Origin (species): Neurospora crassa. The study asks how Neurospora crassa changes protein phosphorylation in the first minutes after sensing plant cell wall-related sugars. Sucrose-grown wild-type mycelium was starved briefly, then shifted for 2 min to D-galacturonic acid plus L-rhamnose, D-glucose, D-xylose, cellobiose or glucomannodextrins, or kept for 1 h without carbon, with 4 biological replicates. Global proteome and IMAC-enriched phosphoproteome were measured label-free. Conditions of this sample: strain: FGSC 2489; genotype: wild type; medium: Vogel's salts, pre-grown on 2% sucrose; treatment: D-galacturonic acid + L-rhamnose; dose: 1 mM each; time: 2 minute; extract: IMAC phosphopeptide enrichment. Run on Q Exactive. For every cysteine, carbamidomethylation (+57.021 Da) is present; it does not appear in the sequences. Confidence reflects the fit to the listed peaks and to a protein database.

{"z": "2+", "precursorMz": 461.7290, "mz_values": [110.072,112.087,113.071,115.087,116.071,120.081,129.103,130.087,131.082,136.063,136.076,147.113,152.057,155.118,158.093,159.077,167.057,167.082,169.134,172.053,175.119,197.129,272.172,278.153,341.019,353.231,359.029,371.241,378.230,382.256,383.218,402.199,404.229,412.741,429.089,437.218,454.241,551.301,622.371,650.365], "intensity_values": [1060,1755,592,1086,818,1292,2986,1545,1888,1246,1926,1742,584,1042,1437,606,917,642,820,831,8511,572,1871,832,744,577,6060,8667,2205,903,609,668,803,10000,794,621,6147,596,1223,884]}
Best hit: S(+79.97)LRDPVR
Assignment confidence: 0.99
Modifications: phosphorylation on S1
Chemical formula: C35H64N13O14P
Theoretical neutral mass: 921.4433 Da
Mass error: +0.1 ppm
Share of listed intensity explained: 54%
Bonds covered: 3 of 6
Measured neutral mass: 921.443 Da
Ion assignments:
| m/z | ion |
|---|---|
| 412.741 | p-H3PO4++ |
| 371.241 | y3 |
| 175.119 | y1 |
| 454.241 | b4-H3PO4 |
| 378.230 | y6++ |
| 112.087 | immonium R-NH3 |
| 158.093 | y1-NH3 |
| 650.365 | b6-H3PO4 |
| 169.134 | internal-PV-CO |
| 551.301 | b5-H3PO4 |
| 353.231 | y3-H2O |
| 197.129 | internal-PV |